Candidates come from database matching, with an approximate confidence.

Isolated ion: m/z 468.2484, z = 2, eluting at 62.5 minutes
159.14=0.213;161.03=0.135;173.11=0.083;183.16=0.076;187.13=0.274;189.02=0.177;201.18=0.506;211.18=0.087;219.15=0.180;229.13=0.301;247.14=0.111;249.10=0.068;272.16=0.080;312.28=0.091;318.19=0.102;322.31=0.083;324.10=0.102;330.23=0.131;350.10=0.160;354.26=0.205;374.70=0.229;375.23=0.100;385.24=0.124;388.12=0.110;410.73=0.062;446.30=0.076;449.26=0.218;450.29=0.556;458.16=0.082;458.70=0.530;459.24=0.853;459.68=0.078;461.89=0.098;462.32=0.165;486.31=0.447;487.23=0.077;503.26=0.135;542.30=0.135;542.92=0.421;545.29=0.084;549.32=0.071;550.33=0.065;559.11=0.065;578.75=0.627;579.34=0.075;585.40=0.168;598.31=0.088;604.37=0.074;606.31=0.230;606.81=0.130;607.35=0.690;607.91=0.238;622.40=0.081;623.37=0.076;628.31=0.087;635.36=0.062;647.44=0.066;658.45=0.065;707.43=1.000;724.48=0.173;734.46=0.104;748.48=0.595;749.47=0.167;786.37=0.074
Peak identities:
| m/z | ion |
|---|---|
| 201.18 | a2 |
| 211.18 | b2-H2O |
| 229.13 | b2 |
| 312.28 | b3-H2O |
| 322.31 | y2 |
| 330.23 | b3 |
| 354.26 | y6++ |
| 410.73 | y7++ |
| 450.29 | y3 |
| 459.24 | precursor-H2O++ |
| 486.31 | b5 |
| 487.23 | b5 isotope |
| 549.32 | y4 |
| 606.31 | y5 |
| 707.43 | y6 |
Putative peptide: DITGVQFR [0.99]
Modifications: none
Molecular formula: C41H66N12O13
Precursor error: -5.3 ppm
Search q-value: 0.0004
From protein: Uncharacterized protein (AB1Y20_012735, A0AB34IJI3)
Location: 188-195
Precursor neutral mass: 934.482 Da
Residues the ladder does not order: F7-R8

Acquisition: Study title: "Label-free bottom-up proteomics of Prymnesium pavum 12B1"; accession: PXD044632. Source species: Prymnesium parvum. Cleaved with trypsin. The measurements used Orbitrap Fusion as the mass spectrometer and CID for fragmentation. Fragment masses are of low resolution, good to about 0.5 m/z.